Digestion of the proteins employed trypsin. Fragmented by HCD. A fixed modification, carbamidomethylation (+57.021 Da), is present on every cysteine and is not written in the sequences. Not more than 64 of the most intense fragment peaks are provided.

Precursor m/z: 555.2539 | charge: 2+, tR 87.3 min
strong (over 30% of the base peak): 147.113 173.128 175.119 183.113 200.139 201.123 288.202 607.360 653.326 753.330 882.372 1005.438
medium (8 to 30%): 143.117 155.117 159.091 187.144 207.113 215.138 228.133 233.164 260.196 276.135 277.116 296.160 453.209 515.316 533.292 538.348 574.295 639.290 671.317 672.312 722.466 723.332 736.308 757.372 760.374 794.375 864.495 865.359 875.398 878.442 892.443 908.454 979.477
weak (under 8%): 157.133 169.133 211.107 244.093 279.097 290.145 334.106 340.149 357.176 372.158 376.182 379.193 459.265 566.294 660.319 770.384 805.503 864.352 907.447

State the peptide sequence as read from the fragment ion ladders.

The precursor sits at m/z 555.2539 with charge 2+, so the neutral mass is 1108.493 Da.

Start at 19.018 (water plus a proton) and follow the y series from the C-terminus:
y1 175.119: +156.101 = R
y2 290.145: +115.026 = D
y3 453.209: +163.064 = Y
y4 639.290: +186.081 = W
y5 753.330: +114.040 = N
y6 882.372: +129.042 = E
Remaining mass between the last y ion and MH+: 227.13 = a gap that fits A + R, or L/I + N, or Q + V (order open)

b ladder from the N-terminus, baseline proton = 1.007:
b2 228.133: +227.126 = a gap that fits A + R, or L/I + N, or Q + V (order open)
b3 357.176: +129.043 = E

Together the steps give [gap 227.126]ENWYDR, with each open stretch written as its mass.

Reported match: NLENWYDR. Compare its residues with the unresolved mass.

The gap of 227.126 is NL, calculated 227.127.
Whole peptide: calculated 1108.494 Da, measured 1108.493.

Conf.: confident
Peak annotations:
200.139  a2
882.372  y6
175.119  y1
753.330  y5
228.133  b2
639.290  y4
453.209  y3
159.091  imm. W
736.308  y5-NH3
357.176  b3
290.145  y2
340.149  b3-NH3
211.107  b2-NH3